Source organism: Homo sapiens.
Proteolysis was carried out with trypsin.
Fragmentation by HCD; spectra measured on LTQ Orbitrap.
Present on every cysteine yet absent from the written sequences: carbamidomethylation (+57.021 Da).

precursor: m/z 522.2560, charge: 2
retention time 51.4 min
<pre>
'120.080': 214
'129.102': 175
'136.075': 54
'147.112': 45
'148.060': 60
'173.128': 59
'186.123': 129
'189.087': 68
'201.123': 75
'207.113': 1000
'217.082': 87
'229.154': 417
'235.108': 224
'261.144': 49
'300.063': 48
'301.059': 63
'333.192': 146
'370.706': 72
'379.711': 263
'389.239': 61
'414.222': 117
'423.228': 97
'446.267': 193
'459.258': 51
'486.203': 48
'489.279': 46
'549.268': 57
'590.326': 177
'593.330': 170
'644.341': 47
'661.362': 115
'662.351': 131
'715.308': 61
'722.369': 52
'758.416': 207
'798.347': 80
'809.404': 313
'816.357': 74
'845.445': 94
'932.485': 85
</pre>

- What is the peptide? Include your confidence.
  SFSEFGKLE (prob. 99%)

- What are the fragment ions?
  120.080: F immonium, 148.060: y1+, 186.123: int GK, 189.087: int SE-CO, 207.113: a2+, 217.082: int SE, 235.108: b2+, 261.144: y2+, 333.192: int FGK, 389.239: y3+, 593.330: y5+, 722.369: y6+, 809.404: y7+

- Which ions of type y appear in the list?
  y1, y2, y3, y5, y6 and y7.

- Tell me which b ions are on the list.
  b2.

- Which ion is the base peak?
  You are looking at a2+ at m/z 207.113, which corresponds to the first 2 residues (SF), charge 1+, minus CO.